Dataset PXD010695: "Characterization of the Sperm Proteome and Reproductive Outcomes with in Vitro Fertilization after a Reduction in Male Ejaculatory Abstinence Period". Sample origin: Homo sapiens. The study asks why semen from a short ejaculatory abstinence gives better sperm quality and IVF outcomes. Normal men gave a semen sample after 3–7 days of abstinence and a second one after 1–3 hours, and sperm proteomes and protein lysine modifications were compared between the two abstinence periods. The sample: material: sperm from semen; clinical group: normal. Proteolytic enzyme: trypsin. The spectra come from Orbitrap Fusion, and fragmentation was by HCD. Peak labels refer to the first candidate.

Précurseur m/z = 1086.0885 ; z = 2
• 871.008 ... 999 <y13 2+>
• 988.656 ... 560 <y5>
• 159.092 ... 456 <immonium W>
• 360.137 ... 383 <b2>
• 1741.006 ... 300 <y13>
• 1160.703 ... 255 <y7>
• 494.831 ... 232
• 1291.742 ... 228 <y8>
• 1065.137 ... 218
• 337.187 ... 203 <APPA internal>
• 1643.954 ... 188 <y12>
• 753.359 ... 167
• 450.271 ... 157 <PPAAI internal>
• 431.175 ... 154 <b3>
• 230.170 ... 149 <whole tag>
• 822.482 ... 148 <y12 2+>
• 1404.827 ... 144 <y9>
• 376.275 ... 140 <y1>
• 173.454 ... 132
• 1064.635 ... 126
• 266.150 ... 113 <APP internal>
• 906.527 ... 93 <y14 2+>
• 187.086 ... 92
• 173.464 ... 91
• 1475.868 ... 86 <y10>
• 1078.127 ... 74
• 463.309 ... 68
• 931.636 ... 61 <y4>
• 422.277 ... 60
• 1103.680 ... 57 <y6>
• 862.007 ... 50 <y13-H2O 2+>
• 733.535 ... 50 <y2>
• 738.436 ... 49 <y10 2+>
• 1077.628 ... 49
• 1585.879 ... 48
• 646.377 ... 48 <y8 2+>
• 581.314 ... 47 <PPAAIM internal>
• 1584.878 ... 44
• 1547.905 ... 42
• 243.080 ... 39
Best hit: [+42.0106]-MWAPPAAIMGDGPTK[+229.1629]K[+229.1629] (confidence 99%)
PTMs: acetylation on the N-terminus, a TMT 6/10/11-plex tag on K15 and a TMT 6/10/11-plex tag on K16
Calculated mass: 2170.1684 Da
Backbone bonds with an ion: 12 of 15
Neutral mass: 2170.162 Da
Residues whose order the peaks leave open: M1-W2, P5-A6, P13-T14